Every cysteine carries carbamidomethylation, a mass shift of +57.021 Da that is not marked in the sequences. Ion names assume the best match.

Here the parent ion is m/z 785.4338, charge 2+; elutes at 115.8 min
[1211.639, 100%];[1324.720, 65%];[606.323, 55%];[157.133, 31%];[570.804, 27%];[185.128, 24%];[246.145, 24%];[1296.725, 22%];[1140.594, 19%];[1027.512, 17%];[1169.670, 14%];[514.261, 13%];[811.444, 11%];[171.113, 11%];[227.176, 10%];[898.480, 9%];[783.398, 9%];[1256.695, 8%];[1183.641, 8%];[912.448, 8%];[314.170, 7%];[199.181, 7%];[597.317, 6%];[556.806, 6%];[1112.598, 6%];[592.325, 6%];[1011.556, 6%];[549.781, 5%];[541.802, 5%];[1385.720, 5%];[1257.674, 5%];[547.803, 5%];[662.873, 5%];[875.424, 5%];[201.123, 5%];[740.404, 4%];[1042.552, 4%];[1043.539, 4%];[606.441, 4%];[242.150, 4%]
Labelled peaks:
246.145,y3
1169.670,y11
1256.695,y12
1385.720,y13
185.128,b2
314.170,b3
783.398,b7
1027.512,b9
514.261,b9++
1140.594,b10
570.804,b10++
1211.639,b11
606.323,b11++
1324.720,b12
662.873,b12++
597.317,b11-H2O++
157.133,a2
1183.641,a11
1296.725,a12
171.113,int LG
199.181,int IL-CO
227.176,int IL
740.404,int PERPFL
Leading candidate: ALESPERPFLAILGG
How sure: 0.99
Chemical formula: C72H116N18O21; Calculated mass: 1568.8562 Da; Bond coverage: 8 of 14; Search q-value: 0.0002

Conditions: The biological material was derived from Cricetulus griseus. Recorded for this sample: strain: CHO-K1 (monoclonal antibody producing); material: cells; medium: SFM-II; treatment: temperature shift to 31 °C. Protease for the digest: trypsin. Acquisition details: instrument Orbitrap Eclipse, fragmentation HCD.